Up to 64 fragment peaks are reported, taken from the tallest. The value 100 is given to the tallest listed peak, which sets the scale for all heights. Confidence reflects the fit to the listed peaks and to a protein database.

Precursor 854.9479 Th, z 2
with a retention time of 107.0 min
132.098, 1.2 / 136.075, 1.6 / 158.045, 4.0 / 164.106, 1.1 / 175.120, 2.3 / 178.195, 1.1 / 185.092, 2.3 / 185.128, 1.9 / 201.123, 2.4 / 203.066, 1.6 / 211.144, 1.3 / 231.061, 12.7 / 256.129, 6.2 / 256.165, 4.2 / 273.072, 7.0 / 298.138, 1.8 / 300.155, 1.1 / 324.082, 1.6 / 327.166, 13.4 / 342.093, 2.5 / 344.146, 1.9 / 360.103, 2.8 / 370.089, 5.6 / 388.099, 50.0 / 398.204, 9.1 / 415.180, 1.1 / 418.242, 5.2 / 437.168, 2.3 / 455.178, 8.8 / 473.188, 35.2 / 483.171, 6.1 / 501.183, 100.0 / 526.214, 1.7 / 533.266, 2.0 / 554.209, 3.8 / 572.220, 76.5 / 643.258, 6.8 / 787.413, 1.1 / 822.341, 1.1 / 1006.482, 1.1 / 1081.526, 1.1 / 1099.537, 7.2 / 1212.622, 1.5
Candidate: [Acetyl]-AAAAAVIPPSGLDDGVSR, 90%
Mods: acetylation on the N-terminus
Elemental formula: C73H121N21O26
Precursor mass error: +1.2 ppm
Explained intensity: 12%
Backbone bonds with an ion: 9 of 17
Source protein: Intraflagellar transport protein 57 homolog (Ift57, Q8BXG3)
Order not shown by the fragments: A1-A2, P8-D13, G15-S17
Fragment ions: y_1 (175.120) | b_2 (185.092) | b_3 (256.129) | b_4 (327.166) | b_5 (398.204) | y_4 (418.242) | y_5 (533.266) | y_11-H2O (1081.526) | y_11 (1099.537) | y_12 (1212.622)

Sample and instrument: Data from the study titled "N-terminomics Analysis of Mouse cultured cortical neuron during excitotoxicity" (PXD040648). Material from Mus musculus was analysed. Conditions of this sample: strain: C57BL/6; material: primary cortical neurons (embryonic, 7 days in vitro); medium: neurobasal medium with B27; extract: N-terminal peptide enrichment (TAILS); fraction: fraction 1. enzyme=trypsin. Fragmentation by HCD; spectra measured on LTQ Orbitrap.